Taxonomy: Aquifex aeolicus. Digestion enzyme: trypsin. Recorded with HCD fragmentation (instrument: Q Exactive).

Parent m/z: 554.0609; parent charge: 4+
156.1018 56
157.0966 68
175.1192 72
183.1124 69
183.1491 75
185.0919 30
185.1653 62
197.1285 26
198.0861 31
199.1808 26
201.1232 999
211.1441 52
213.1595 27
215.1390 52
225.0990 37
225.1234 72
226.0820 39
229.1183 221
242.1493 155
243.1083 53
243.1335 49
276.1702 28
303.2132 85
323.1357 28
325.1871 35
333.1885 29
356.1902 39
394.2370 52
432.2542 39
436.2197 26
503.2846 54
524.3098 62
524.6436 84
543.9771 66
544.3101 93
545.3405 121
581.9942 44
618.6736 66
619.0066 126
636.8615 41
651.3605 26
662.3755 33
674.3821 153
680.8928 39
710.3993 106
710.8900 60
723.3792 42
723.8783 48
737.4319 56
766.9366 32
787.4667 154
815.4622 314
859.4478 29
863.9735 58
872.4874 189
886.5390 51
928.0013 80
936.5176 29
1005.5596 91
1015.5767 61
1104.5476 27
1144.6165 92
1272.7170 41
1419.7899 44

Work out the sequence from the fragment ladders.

The 4+ precursor ion, m/z 554.0609, has neutral mass 2212.214 Da.

y-ion series, C-terminus onward, starting at 19.018 (water plus a proton):
y1 175.1192: +156.1014 = R
y2 303.2132: +128.0940 = K
y3 432.2542: +129.0410 = E
y4 545.3405: +113.0863 = L/I
y5 674.3821: +129.0416 = E
y6 787.4667: +113.0846 = L/I
y7 886.5390: +99.0723 = V
y8 1015.5767: +129.0377 = E
y9 1144.6165: +129.0398 = E
y10 1272.7170: +128.1005 = K
y11 1419.7899: +147.0729 = F
From the last y ion up to MH+: 793.43 = residues left unassigned

Sequence with mass gaps: [gap 793.43]FKEEVLELEKR. Read L as L or I.

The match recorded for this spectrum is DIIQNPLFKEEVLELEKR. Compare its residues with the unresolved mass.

- DIIQNPL: calculated 793.433, observed 793.43
Total: 2212.210 Da calculated, 2212.214 Da from the precursor.

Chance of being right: 99%
Peak annotations: 175.1192 y1, 183.1491 PL-CO internal, 185.1653 VL-CO internal, 201.1232 a2, 211.1441 PL internal, 213.1595 VL internal, 215.1390 LE-CO internal, 225.1234 LE-H2O internal, 229.1183 b2, 242.1493 IQ internal, 243.1083 QN internal, 243.1335 LE internal, 276.1702 FK internal, 303.2132 y2, 325.1871 NPL internal, 356.1902 IQN internal, 394.2370 y6 2+, 432.2542 y3, 543.9771 y13 3+, 544.3101 y13 3+ isotope, 545.3405 y4, 581.9942 y14 3+, 636.8615 y10 2+, 662.3755 y16 3+, 674.3821 y5, 710.3993 y11 2+, 766.9366 y12 2+, 787.4667 y6, 815.4622 y13 2+, 863.9735 y14-NH3 2+, 872.4874 y14 2+, 886.5390 y7, 928.0013 y15-NH3 2+, 936.5176 y15 2+, 1015.5767 y8, 1144.6165 y9, 1272.7170 y10, 1419.7899 y11